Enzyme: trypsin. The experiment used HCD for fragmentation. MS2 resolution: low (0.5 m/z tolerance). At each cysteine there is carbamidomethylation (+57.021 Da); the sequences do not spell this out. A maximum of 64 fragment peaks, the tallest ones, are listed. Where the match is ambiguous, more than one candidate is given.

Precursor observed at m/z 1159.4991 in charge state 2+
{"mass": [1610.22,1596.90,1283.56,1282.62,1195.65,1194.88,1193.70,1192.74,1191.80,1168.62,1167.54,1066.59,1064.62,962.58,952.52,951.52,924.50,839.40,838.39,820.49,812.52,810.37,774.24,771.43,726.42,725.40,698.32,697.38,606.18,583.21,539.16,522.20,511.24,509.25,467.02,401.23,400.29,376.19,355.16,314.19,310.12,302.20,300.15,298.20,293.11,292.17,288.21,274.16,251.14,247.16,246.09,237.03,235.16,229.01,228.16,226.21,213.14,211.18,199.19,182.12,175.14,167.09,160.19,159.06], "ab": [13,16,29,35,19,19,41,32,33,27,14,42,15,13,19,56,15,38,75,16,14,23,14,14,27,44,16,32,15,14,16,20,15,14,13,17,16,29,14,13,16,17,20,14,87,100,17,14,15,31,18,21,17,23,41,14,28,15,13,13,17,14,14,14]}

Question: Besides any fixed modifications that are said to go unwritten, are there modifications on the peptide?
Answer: The answer is no.

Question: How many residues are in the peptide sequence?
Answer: Number of residues: 19.

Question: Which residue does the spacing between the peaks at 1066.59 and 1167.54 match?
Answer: Observed difference: 100.95. Matching residue: threonine (T). Residue mass: 101.05.

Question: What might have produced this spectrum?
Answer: {"GNDDHWIIDTDYETYAVQY": "99%"}

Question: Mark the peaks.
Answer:
- 159.06: immonium W
- 182.12: y1
- 292.17: y2-18
- 310.12: y2
- 511.24: a5
- 522.20: b5-17
- 539.16: b5
- 697.38: a6
- 725.40: b6
- 810.37: a7
- 820.49: b7-18
- 838.39: b7
- 839.40: b7 iso1
- 951.52: b8
- 952.52: b8 iso1
- 1066.59: b9
- 1167.54: b10
- 1282.62: b11
- 1283.56: b11 iso1

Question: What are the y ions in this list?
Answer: y1 and y2.